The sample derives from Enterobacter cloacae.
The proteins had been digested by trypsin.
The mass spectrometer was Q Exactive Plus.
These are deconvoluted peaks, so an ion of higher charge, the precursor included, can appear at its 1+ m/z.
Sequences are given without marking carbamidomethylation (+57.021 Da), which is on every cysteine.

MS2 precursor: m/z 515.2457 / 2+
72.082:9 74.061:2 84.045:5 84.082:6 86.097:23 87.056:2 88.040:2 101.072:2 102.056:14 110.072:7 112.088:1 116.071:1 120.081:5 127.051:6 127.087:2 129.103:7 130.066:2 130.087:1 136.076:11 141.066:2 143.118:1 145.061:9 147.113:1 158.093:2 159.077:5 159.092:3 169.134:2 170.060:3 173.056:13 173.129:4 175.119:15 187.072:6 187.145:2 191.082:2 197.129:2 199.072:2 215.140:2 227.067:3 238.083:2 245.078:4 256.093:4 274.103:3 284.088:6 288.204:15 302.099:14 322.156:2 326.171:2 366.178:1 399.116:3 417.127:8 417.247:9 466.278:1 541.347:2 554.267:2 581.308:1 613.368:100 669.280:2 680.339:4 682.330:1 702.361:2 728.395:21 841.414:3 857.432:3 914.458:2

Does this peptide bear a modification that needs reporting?
Yes, deamidation on N1.

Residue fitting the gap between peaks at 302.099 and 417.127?
A gap of 115.028 fits aspartate (D), residue mass 115.027.

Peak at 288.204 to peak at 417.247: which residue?
A difference of 129.043 is observed; it matches glutamate (E), residue mass 129.043.

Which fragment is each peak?
613.37,y5
86.10,L/I immonium
728.40,y6
288.20,y2
175.12,y1
302.10,b3
102.06,E immonium
173.06,b2
72.08,V immonium
145.06,a2
417.25,y3
417.13,b4
187.07,GE internal
284.09,b3-H2O
84.05,E-H2O immonium
159.08,GE-CO internal
245.08,ED internal
274.10,a3
399.12,b4-H2O
857.43,y7
227.07,ED-H2O internal
914.46,y8
326.17,PVE internal
169.13,PV-CO internal
158.09,y1-NH3
197.13,PV internal
88.04,a1
112.09,R-NH3 immonium

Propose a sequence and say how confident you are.
N(deam)GEDPVEIR (99%)

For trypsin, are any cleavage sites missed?
No.

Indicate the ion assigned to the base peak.
The peak at m/z 613.368 comes from y5, that is, the last 5 residues (PVEIR), charge 1+.

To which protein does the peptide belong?
Succinate dehydrogenase flavoprotein subunit (sdhA, A0A0M7D1K1), residues 452 to 460; the same sequence is also encoded elsewhere (other genes: 4).